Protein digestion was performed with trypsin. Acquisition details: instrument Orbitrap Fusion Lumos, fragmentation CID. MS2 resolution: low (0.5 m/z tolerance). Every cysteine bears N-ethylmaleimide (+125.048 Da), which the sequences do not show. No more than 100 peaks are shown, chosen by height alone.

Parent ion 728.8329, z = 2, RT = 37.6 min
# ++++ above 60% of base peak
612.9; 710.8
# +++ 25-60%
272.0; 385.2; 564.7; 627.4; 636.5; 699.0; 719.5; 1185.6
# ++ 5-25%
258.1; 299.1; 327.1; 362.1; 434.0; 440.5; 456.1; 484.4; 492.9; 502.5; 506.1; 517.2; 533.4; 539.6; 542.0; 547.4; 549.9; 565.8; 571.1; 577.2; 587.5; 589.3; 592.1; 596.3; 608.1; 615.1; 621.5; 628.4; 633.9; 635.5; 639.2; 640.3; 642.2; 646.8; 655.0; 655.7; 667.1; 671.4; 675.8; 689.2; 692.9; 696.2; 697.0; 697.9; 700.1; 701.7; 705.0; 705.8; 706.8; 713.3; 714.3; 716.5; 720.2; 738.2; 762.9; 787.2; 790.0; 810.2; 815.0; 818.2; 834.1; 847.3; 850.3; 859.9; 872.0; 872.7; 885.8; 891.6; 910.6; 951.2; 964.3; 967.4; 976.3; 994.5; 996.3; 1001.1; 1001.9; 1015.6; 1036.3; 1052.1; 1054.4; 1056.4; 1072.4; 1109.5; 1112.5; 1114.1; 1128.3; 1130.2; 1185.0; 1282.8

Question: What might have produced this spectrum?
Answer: YYEEGDESVLPR
Confidence: 0.99

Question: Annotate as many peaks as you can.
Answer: y2 at 272.0; y3 at 385.2; y4 at 484.4; y5 at 571.1; y10 at 1130.2; b2 at 327.1; b3 at 456.1; b5 at 642.2; b9 at 1072.4; a2 at 299.1; precursor-H2O++ at 719.5

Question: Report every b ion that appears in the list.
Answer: b2, b3, b5 and b9.

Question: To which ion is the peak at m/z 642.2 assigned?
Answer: The identity of the m/z 642.2 peak is b5: the first 5 residues (YYEEG), charge 1+.

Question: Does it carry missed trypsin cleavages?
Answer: No missed sites.

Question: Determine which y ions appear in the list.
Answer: y2, y3, y4, y5 and y10.